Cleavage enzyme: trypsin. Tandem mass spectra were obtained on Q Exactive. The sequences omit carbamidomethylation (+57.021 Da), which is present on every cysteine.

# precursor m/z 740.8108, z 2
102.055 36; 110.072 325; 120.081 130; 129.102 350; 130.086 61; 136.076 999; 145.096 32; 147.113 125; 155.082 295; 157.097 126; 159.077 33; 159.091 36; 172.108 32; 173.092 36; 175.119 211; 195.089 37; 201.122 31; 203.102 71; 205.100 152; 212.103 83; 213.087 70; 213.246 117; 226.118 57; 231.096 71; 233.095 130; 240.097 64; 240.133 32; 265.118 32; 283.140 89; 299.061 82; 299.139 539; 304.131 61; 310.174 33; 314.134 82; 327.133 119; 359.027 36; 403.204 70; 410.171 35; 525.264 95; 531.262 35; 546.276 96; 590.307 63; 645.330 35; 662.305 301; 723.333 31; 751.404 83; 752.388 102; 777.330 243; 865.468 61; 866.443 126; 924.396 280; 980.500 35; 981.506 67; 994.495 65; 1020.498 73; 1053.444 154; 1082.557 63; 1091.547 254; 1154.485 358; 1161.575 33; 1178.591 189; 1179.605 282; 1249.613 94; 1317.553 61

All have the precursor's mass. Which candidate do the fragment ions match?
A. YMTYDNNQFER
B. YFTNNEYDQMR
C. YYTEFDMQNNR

Chosen: C (YYTEFDMQNNR).

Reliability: 99%
Annotation:
ion	m/z
imm. Y	136.076
a2	299.139
y9	1154.485
y5	662.305
y7	924.396
y6	777.330
y1	175.119
y8	1053.444
imm. F	120.081
b2	327.133
internal TE	231.096
internal TE-CO	203.102
y3	403.204
internal TE-H2O	213.087
y10	1317.553
imm. E	102.055
b3-H2O	410.171
y4	531.262
internal YT	265.118